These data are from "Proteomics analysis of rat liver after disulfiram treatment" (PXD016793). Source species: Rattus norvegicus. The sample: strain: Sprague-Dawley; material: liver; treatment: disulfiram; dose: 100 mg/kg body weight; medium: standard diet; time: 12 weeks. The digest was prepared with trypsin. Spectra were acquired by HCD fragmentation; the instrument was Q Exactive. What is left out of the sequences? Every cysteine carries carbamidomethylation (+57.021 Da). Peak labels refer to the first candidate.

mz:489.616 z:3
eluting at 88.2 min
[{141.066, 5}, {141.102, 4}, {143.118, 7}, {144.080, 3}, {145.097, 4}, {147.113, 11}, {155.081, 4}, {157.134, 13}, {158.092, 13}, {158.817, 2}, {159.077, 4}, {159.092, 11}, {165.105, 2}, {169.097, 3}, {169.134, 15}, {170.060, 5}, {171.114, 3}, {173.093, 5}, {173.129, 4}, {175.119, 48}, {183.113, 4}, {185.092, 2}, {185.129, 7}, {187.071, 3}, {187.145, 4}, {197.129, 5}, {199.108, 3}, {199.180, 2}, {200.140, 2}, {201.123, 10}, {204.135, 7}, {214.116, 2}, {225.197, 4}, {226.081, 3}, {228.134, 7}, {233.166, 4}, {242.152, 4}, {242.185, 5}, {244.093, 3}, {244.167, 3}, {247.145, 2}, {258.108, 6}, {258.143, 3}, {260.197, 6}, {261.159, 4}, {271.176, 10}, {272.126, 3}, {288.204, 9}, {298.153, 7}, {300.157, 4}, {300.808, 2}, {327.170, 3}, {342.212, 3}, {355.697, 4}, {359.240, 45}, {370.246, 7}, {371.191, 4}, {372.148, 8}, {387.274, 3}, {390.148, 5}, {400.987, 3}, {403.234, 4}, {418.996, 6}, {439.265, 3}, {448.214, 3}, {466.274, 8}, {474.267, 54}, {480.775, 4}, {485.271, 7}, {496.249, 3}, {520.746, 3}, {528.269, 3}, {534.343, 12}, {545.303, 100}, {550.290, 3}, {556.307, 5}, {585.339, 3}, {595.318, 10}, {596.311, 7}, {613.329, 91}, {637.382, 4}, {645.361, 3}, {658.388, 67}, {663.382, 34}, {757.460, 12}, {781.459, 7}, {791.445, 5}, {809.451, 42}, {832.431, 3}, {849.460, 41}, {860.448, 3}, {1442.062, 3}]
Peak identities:
ion	m/z
y1	175.119
y2	288.204
y3	359.240
y4	474.267
y5	545.303
y6	658.388
y7	757.460
b2	242.185
b3	370.246
b4	485.271
b5	556.307
b6	613.329
b7^2	355.697
b8	809.451
y1-NH3	158.092
y2-NH3	271.176
y3-NH3	342.212
b6-H2O	595.318
b8-H2O	791.445
a6	585.339
a8	781.459
internal GP	155.081
internal LA-CO	157.134
internal DA-CO	159.077
internal PV-CO	169.134
internal LA	185.129
internal DA	187.071
internal PV	197.129
internal IQ	242.152
internal QD	244.093
internal ADA	258.108
internal LAD	300.157
internal LADA	371.191
internal QDAG	372.148
Top candidate: KIQDAGPVLADALR
How sure: confident
Not ruled out: none close
Elemental formula: C64H111N19O20
Protein's organism: Rattus norvegicus
Residues the ladder does not order: K1-I2